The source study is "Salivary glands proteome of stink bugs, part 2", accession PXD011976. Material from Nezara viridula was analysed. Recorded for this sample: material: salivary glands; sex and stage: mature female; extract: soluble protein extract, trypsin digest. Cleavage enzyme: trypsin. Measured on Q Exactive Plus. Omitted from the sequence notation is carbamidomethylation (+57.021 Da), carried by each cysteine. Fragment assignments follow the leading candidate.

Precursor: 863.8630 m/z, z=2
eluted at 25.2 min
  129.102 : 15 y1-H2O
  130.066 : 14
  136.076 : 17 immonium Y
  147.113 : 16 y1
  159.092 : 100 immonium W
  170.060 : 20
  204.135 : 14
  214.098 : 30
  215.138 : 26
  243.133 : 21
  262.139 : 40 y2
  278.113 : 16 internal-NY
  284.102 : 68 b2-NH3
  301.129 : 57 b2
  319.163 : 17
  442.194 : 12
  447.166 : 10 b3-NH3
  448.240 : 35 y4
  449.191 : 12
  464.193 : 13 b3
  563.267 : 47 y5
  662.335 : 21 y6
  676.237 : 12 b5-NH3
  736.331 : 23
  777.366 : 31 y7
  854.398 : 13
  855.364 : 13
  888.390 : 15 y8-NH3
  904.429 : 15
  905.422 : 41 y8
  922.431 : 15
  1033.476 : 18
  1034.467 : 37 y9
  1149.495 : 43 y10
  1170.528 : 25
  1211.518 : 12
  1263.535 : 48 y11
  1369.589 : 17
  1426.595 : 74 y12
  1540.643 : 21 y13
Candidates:
#1 WNYNDEQDVDSVDK - 99%
Mods: none
Theoretical neutral mass: 1725.7118 Da
Intensity explained: 71%
Cleavages seen: 12 of 13
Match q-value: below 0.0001
Species: Nezara viridula
Observed mass: 1725.711 Da